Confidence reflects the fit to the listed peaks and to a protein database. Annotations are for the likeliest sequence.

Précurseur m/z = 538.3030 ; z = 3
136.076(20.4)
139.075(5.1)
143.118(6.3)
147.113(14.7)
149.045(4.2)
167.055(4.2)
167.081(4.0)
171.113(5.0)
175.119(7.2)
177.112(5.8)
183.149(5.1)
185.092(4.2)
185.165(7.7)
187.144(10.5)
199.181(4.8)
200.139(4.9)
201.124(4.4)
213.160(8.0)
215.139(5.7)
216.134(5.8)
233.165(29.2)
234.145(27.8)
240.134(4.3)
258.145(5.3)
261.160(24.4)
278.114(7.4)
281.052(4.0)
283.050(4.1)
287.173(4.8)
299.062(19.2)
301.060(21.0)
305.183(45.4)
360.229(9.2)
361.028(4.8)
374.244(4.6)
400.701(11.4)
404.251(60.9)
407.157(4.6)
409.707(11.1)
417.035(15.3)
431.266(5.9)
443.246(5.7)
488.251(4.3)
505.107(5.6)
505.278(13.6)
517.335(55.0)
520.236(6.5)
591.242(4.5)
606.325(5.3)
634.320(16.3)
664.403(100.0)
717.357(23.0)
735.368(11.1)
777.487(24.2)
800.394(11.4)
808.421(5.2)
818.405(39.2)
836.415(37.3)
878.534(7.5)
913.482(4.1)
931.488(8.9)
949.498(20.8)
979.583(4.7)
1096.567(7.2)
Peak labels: y6 at 664.403; y4 at 404.251; y5 at 517.335; y3 at 305.183; b7-H2O at 818.405; b7 at 836.415; internal LF-CO at 233.165; y2 at 234.145; internal LF at 261.160; y7 at 777.487; b6-H2O at 717.357; b8 at 949.498; immonium Y at 136.076; b5 at 634.320; y1 at 147.113; b4 at 505.278; b7-H2O^2 at 409.707; b6 at 735.368; internal TL-CO at 187.144; internal FIV at 360.229; b8-H2O at 931.488; internal IV at 213.160; internal IV-CO at 185.165; y8 at 878.534; internal NY at 278.114; b9 at 1096.567; internal VA-CO at 143.118; internal FIVA at 431.266; y2-H2O at 216.134; internal TL at 215.139; a5 at 606.325; internal VAS at 258.145; a7 at 808.421; internal VA at 171.113; y3-H2O at 287.173; y9 at 979.583; internal NYE at 407.157; internal LFI at 374.244; internal VAS-H2O at 240.134; b4-NH3 at 488.251
What it could be:
1. KVNYETTLFIVASK	0.99
PTMs: none
Theoretical neutral mass: 1611.8872 Da
Precursor error: -0.0 ppm
Explained intensity: 81%
Backbone bonds with an ion: 10 of 13
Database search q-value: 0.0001
Protein match: Glucose-6-phosphate isomerase (Pgi, P52029)
Residues: 202-215
Taxon: Drosophila melanogaster
Residues the ladder does not order: K1-Y4

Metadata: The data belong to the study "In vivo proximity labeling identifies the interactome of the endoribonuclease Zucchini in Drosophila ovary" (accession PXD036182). Species sampled: Drosophila melanogaster. Cleavage enzyme: trypsin. Fragmentation by HCD; spectra measured on Orbitrap Eclipse.